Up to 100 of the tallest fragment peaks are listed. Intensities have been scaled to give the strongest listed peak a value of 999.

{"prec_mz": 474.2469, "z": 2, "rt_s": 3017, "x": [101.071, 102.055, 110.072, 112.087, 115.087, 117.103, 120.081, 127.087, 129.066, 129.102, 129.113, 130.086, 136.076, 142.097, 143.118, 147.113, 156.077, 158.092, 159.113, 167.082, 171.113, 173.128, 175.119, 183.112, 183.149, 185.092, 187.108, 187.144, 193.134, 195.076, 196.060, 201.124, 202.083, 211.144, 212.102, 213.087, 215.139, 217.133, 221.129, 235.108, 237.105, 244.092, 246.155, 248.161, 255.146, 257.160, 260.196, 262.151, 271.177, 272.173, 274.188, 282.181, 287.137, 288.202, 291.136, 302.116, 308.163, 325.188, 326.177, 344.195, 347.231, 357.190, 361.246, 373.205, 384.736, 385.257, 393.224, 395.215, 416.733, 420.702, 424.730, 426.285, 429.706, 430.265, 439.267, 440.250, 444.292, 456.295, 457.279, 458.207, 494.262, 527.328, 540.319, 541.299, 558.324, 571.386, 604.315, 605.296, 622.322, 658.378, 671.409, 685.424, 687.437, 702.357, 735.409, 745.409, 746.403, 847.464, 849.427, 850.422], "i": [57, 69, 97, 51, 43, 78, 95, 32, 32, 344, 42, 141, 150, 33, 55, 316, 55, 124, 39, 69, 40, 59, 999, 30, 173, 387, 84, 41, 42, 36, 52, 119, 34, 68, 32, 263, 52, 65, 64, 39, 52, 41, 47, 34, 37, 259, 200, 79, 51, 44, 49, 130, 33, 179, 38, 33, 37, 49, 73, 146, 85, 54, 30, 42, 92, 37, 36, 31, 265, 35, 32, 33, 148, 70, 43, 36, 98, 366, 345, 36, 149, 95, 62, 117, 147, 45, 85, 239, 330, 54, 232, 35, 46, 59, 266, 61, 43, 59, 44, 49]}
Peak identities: 147.11 y(1), 260.20 y(2), 347.23 y(3), 494.26 y(4), 622.32 y(5), 735.41 y(6), 416.73 y(7)^2, 213.09 b(2), 129.10 y(1)-H2O, 130.09 y(1)-NH3, 430.27 y(4)-CH4SO, 558.32 y(5)-CH4SO, 604.32 y(5)-H2O, 605.30 y(5)-NH3, 671.41 y(6)-CH4SO, 384.74 y(7)-CH4SO^2, 195.08 b(2)-H2O, 308.16 b(3)-H2O, 185.09 a(2), 101.07 imm Q
Top hit: DPIQM[+15.9949]SLK, very high
Modifications: oxidation on M5; Elemental formula: C40H70N10O14S; Theoretical neutral mass: 946.4794 Da; Error: -0.1 ppm; Bond coverage: 7 of 7; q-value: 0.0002; Organism: Mus musculus; Residues whose order the peaks leave open: none

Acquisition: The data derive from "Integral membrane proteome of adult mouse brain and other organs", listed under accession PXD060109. Taxon: Mus musculus. Conditions of this sample: genotype: wild type; material: kidney; extract: integral membrane fraction (carbonate-extracted); time: adult. Digestion was done with trypsin.